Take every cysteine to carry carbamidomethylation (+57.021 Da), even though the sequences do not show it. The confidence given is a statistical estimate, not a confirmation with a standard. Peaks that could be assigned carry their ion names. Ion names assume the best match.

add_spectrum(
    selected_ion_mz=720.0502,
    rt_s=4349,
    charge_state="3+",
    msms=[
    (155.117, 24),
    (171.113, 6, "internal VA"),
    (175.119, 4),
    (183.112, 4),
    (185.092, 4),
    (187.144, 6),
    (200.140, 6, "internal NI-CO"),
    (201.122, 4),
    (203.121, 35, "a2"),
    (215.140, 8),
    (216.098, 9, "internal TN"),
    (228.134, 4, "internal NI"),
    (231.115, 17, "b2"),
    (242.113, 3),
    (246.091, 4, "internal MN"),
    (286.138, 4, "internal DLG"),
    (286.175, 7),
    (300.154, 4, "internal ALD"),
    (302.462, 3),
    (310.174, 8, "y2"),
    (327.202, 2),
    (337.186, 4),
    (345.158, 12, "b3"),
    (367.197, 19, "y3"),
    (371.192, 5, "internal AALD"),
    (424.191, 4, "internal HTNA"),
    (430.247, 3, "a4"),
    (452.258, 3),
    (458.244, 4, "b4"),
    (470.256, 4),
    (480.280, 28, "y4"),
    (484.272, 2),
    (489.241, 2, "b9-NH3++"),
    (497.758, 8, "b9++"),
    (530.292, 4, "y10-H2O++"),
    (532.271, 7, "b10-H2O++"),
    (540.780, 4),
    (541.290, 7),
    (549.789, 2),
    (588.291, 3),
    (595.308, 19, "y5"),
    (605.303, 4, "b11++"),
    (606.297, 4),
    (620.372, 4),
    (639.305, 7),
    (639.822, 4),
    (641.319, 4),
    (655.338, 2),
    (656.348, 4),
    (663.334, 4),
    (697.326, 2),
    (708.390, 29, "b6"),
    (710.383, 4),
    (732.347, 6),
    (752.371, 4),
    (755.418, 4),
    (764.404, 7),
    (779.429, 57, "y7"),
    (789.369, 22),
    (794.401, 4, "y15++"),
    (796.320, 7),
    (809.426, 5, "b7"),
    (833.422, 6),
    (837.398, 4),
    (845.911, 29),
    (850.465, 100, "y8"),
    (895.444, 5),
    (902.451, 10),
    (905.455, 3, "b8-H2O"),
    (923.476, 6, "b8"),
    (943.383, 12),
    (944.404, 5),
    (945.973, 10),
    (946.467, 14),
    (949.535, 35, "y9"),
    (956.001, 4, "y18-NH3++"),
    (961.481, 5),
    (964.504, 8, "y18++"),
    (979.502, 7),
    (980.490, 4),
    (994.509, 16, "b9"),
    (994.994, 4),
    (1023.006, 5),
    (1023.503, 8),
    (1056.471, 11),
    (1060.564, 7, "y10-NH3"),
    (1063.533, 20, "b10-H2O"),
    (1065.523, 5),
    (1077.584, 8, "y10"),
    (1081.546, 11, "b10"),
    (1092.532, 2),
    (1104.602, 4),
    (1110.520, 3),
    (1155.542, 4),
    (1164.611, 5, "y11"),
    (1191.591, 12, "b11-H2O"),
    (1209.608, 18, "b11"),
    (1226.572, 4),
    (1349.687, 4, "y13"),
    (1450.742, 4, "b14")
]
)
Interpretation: VMNILHTNASQVAALDLGYK, probability 0.99
PTMs: none
Chemical formula: C95H156N26O29S
Monoisotopic mass: 2157.1252 Da
Bonds covered: 17 of 19
Residues whose order the peaks leave open: V1-M2, Y19-K20

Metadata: Sample organism: Nasonia vitripennis. Digestion enzyme: trypsin. Data were collected on Q Exactive HF.